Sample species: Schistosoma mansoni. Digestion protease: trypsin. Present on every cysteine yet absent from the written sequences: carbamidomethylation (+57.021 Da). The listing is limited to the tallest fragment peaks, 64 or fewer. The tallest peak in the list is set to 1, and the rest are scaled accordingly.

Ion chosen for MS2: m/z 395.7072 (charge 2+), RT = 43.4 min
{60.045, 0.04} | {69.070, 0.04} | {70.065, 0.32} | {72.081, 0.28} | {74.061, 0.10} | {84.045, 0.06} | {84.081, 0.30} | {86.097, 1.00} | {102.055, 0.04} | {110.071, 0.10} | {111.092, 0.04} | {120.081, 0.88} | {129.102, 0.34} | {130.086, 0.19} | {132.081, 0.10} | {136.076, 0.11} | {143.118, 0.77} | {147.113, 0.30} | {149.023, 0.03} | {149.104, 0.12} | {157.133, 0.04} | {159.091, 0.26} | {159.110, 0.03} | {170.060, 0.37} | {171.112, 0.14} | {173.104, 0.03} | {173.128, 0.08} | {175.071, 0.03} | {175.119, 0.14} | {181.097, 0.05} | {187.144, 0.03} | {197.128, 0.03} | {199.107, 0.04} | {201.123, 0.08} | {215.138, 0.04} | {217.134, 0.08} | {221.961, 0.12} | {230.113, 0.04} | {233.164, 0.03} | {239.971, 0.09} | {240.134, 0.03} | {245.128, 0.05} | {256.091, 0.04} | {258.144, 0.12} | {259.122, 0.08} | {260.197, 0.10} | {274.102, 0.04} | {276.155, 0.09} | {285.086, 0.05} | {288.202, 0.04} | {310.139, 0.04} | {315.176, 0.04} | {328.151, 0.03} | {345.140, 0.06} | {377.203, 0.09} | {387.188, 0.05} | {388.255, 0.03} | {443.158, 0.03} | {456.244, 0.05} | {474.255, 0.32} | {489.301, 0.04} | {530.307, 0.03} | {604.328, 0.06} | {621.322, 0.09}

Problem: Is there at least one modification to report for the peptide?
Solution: No reportable modification.

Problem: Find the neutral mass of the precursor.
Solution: The value is 789.400 Da, the product of (m/z − 1.00728) and 2.

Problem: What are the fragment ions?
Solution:
- 147.113: y1
- 260.197: y2
- 388.255: y4
- 489.301: y5
- 604.328: y6
- 129.102: y1-18
- 130.086: y1-17
- 230.113: internal TGA
- 256.091: internal DTG-18
- 274.102: internal DTG
- 345.140: internal DTGA
- 74.061: immonium T
- 84.081: immonium K-17
- 86.097: immonium L/I
- 159.091: immonium W

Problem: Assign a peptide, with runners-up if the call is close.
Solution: WDTGALK 0.99

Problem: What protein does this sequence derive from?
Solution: Signal peptidase complex subunit 2 (A0A3Q0KDE8), residues 14 to 20.

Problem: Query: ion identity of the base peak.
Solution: m/z 86.097 is immonium L/I: the immonium ion of leucine or isoleucine.